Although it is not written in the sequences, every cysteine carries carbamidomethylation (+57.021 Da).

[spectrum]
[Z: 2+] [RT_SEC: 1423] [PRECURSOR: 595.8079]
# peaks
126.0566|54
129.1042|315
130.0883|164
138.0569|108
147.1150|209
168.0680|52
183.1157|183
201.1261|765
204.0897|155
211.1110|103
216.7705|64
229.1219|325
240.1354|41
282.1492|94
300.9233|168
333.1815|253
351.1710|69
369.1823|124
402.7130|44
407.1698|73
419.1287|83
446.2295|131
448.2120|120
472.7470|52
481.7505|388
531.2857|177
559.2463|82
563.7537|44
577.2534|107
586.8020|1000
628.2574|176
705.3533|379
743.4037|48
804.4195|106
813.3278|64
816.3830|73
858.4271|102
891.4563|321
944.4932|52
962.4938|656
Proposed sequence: EVASVKEDGEK 0.99
PTMs: none
Monoisotopic mass: 1189.5826 Da
Explained intensity: 81%
Bond coverage: 9 of 10
Observed mass: 1189.601 Da
Specificity: one end was not made by the enzyme
Order not fixed by the main ion series: G9-E10
Ion assignments:
m/z 586.8020: precursor-H2O^2+
m/z 201.1261: a2
m/z 962.4938: y9
m/z 481.7505: y9^2+
m/z 705.3533: y6
m/z 229.1219: b2
m/z 891.4563: y8
m/z 129.1042: y1-H2O
m/z 333.1815: y3
m/z 147.1150: y1
m/z 531.2857: y10^2+
m/z 130.0883: y1-NH3
m/z 446.2295: y8^2+
m/z 369.1823: b4-H2O
m/z 448.2120: y4
m/z 577.2534: y5
m/z 804.4195: y7
m/z 211.1110: b2-H2O
m/z 858.4271: b8
m/z 282.1492: b3-H2O
m/z 559.2463: y5-H2O
m/z 472.7470: y9-H2O^2+
m/z 743.4037: b7
m/z 402.7130: y7^2+

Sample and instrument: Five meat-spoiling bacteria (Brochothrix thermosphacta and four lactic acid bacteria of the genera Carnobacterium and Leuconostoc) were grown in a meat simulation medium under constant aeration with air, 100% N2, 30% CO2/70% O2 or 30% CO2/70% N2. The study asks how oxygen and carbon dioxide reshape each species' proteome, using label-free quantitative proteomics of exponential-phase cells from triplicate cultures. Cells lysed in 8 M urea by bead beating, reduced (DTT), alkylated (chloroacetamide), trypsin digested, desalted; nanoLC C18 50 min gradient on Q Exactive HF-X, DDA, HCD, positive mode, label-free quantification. Sample details: material: bacterial cells; medium: meat simulation medium; time: exponential growth phase. Proteins were proteolysed with trypsin. Peptides were fragmented with HCD and the spectra were recorded on Q Exactive HF-X.